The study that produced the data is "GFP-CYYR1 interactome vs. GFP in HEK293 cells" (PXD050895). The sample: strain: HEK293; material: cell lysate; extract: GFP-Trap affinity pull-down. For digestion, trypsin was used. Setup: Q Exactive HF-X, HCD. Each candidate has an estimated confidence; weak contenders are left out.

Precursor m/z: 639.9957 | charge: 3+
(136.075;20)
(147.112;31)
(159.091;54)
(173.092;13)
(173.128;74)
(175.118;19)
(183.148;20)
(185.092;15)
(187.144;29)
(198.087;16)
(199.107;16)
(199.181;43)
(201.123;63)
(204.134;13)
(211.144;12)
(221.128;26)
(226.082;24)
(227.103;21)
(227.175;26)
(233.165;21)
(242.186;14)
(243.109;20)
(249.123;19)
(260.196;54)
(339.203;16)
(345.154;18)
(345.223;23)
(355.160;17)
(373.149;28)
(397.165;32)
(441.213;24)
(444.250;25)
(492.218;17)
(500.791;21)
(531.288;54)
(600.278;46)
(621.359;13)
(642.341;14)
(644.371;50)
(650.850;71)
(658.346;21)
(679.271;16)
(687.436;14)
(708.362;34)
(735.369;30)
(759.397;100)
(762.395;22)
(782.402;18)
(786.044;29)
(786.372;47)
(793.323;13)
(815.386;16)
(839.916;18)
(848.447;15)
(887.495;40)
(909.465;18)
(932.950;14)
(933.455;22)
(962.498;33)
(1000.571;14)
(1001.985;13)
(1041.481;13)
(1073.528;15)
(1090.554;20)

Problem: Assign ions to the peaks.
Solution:
m/z 650.850: y11++
m/z 260.196: y2
m/z 600.278: b5-H2O
m/z 708.362: y12++
m/z 962.498: y8
m/z 147.112: y1
m/z 735.369: y6
m/z 373.149: b3-NH3
m/z 226.082: b2-NH3
m/z 1090.554: y9
m/z 243.109: b2
m/z 339.203: int(PLQ)
m/z 848.447: y7
m/z 1073.528: y9-NH3
m/z 242.186: y2-H2O
m/z 642.341: y11-NH3++

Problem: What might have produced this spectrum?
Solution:
1) QNFIDPLQNLCEKDLK [99%]
Looks chimeric with: ISPEQHWDFTAEDLKDLGEIGR, charge 4, m/z 639.81; its peaks: y1 175.118, b2 201.123, y3 345.223, y5 531.288, y6 644.371, y7 759.397, y8 887.495, y9 1000.571